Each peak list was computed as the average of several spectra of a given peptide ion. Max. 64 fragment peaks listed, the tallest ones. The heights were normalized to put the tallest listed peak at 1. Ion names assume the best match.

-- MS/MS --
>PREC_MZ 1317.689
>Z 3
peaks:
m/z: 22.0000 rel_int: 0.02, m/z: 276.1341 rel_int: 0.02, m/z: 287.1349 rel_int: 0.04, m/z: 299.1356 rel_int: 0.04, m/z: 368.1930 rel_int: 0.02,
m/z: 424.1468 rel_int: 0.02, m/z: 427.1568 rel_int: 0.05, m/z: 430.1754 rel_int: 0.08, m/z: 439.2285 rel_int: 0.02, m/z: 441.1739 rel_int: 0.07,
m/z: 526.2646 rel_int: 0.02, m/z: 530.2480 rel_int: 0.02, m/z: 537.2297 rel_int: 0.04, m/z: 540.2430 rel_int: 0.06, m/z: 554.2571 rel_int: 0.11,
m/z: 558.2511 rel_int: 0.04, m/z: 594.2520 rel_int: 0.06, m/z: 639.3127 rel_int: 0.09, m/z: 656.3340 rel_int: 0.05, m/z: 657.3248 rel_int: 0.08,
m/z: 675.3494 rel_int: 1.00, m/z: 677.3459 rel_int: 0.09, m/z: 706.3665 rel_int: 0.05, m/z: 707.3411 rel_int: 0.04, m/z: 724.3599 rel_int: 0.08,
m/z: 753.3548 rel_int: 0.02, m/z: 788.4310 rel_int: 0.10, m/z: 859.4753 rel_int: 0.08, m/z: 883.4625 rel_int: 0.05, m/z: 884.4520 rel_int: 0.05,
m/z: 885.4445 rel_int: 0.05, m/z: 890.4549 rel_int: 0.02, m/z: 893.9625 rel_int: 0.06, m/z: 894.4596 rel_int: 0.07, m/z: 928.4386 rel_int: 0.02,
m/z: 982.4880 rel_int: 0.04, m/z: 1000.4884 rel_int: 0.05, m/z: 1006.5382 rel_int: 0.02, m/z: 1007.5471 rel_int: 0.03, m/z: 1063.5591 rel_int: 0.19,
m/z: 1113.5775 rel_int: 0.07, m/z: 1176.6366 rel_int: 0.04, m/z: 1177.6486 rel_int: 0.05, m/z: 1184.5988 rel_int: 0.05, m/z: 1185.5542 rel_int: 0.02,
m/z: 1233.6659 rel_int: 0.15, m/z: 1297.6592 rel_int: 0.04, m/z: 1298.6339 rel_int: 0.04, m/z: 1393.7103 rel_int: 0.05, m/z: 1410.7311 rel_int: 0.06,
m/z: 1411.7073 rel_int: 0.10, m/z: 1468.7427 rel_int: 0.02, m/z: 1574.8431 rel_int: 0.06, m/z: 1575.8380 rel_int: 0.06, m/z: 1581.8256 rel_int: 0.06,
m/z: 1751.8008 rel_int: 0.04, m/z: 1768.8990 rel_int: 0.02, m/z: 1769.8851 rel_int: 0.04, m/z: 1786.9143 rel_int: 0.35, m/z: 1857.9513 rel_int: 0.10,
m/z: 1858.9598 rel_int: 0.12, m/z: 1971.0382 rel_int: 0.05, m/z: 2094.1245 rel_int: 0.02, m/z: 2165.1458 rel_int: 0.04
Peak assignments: 675.3494 -> y6; 788.4310 -> y7 +I; 859.4753 -> y8 +A; 1006.5382 -> y9 +F; 1063.5591 -> y10 +G; 1176.6366 -> y11 +I; 1233.6659 -> y12 +G; 1574.8431 -> y16; 1786.9143 -> y18 +PD; 893.9625 -> y18++; 1857.9513 -> y19 +A; 1971.0382 -> y20 +L; 558.2511 -> b7; 657.3248 -> b8 +V; 884.4520 -> b10 +NL; 1185.5542 -> b13 +N[Deamidated]GE; 1298.6339 -> b14 +L; 1411.7073 -> b15 +I; 1468.7427 -> b16 +G; 1581.8256 -> b17 +I; 2094.1245 -> b22; 2165.1458 -> b23 +A; 1768.8990 -> y18-H2O; 1769.8851 -> y18-NH3; 885.4445 -> y18-NH3++; 427.1568 -> b6-H2O; 540.2430 -> b7-H2O; 639.3127 -> b8-H2O; 753.3548 -> b9-H2O; 1393.7103 -> b15-H2O; 276.1341 -> internal GFA; 287.1349 -> internal NTA; 299.1356 -> internal PSN; 430.1754 -> internal PSNM; 441.1739 -> internal PDGGN; 554.2571 -> internal PDGGNI; 894.4596 -> y18++ M+1; 1177.6486 -> y11 M+1; 1575.8380 -> y16 M+1; 1858.9598 -> y19 M+1
Rank 1: GN[Deamidated]SGGALVNLN[Deamidated]GELIGINTAILAPDGGNIGIGFAIPSNMVK
Probability correct: 85%
Molecular formula: C173H284N46O57S
Protein match: Periplasmic serine endoprotease DegP (degP, P0C0V0)
Location: 234-274
Residues the ladder does not order: G1-L7, N9-L10, N11-E13, N18-I21, P24-D25, G26-I29, P36-K41

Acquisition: The analysed material came from Escherichia coli. Tandem mass spectra were obtained by HCD.